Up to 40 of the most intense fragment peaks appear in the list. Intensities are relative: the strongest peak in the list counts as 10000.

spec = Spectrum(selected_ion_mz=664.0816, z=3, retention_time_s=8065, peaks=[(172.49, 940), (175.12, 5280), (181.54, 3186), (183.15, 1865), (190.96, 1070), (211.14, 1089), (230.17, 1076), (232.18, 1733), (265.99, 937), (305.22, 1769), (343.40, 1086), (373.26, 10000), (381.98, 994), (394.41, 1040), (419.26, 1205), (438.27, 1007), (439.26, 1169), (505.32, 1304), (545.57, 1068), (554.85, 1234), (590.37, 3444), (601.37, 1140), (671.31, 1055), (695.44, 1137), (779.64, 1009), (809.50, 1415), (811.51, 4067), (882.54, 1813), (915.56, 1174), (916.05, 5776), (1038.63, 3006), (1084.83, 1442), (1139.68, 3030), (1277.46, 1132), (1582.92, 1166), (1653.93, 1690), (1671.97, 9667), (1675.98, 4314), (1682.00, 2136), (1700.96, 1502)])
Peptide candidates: {"(tmtpro)-NK(tmtpro)TGVAPIIDVVR": "99%"}
Mods: a TMTpro tag on the N-terminus and a TMTpro tag on K2
Elemental formula: C77[13C]14H158N20[15N]4O24
Error: -0.1 ppm
Share of listed intensity explained: 49%
Peak annotations:
175.12  y1
183.15  PI-CO internal
211.14  PI internal
305.22  whole tag
373.26  y3
419.26  b1
439.26  PIID internal
505.32  b4^2
554.85  b5^2
590.37  b6^2
601.37  y5
695.44  b8^2
809.50  b10^2
811.51  y7
882.54  y8
1038.63  y10
1139.68  y11

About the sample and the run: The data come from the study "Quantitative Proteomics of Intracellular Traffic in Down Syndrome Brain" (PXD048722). This one is from Mus musculus. The sample: strain: Ts65Dn x B6C3F1 offspring; material: cerebral cortex synaptic fraction; extract: Triton-insoluble synaptic fraction. Protein digestion was performed with trypsin. Recorded on Orbitrap Fusion.